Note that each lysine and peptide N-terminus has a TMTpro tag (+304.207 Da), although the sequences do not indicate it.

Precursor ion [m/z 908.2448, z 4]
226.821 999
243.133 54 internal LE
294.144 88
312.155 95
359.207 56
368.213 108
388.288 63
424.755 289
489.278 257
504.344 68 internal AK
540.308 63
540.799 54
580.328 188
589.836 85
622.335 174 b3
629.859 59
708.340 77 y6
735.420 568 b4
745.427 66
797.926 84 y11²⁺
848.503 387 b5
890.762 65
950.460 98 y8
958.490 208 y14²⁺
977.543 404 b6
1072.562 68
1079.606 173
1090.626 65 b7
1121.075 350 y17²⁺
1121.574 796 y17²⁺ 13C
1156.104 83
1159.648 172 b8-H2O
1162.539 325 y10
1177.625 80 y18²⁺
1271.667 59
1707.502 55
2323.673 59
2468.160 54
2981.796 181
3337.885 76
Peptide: TDTLLEISVLPLDSYAKPDIEANYQGR
Match probability: 99%
Modifications: only the fixed ones
Mass error: +0.4 ppm
Intensity explained: 54%
Bond coverage: 12 of 26
Order not shown by the fragments: T1-T3, S8-V9, P11-D13, S14-A16, P18-D19, I20-E21, A22-R27

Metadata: Digestion was done with trypsin. Data were collected on Orbitrap Fusion Lumos.